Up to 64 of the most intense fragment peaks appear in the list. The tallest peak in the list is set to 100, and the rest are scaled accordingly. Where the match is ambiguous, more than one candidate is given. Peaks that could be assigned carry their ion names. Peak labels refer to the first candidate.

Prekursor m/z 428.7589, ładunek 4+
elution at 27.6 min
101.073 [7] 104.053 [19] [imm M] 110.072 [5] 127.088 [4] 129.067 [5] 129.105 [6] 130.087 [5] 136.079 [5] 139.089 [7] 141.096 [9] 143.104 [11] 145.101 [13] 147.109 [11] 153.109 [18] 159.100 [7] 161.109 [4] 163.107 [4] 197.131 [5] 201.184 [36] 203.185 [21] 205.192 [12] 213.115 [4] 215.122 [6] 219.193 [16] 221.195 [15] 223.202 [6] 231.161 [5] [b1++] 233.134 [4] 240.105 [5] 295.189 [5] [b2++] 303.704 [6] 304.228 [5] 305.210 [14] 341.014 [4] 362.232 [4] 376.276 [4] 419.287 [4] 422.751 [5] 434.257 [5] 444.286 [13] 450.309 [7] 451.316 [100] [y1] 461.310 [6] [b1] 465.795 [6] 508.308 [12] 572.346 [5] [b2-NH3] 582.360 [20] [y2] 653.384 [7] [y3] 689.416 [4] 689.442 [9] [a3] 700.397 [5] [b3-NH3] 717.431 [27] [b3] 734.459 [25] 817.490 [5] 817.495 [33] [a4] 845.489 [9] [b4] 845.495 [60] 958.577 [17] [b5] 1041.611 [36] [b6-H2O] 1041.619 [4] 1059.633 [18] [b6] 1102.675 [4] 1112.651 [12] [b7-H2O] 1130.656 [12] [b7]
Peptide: (+304.21)-RQQQLTAMK(+304.21)
Assignment confidence: 0.99
Mods: an iTRAQ 8-plex tag on the N-terminus and an iTRAQ 8-plex tag on K9
Elemental formula: C59[13C]14H130N22[15N]2O20S
Monoisotopic mass: 1711.0024 Da
Precursor error: +2.4 ppm
Share of listed intensity explained: 44%
Bonds covered: 8 of 8

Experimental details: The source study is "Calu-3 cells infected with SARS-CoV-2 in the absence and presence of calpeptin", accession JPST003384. Species of origin: Homo sapiens. Experimental condition: strain: Calu-3; material: cells. The enzyme used for digestion was trypsin. The experiment used TripleTOF 5600 as its mass spectrometer.